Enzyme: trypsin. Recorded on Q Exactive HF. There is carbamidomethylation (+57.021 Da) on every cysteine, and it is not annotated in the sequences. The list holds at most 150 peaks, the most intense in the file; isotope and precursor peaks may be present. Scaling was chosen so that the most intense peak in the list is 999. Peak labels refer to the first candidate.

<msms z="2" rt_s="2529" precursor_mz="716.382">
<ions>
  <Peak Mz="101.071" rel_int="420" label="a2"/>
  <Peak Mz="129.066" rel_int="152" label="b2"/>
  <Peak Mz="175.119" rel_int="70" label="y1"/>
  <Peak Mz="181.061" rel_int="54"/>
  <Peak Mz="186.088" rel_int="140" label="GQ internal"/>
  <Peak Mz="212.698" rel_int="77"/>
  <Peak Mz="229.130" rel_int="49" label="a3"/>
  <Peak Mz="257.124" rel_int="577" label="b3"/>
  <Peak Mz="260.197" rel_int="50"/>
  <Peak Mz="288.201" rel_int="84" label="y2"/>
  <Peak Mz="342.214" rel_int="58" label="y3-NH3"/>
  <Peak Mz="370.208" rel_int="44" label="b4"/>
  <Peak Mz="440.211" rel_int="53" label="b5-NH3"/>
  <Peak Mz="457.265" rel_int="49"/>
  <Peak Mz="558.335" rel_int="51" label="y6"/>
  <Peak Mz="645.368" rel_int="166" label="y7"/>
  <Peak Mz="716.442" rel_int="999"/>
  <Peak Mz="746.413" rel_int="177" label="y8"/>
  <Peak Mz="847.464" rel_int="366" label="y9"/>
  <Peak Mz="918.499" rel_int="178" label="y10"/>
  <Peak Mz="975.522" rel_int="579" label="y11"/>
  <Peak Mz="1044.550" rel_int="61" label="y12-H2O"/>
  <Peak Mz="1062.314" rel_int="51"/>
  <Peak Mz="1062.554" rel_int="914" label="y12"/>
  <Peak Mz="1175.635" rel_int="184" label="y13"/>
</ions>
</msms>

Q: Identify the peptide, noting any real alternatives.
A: AGQLSGATTSGAAALR - 0.99

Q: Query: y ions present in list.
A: y1, y2, y6, y7, y8, y9, y10, y11, y12 and y13.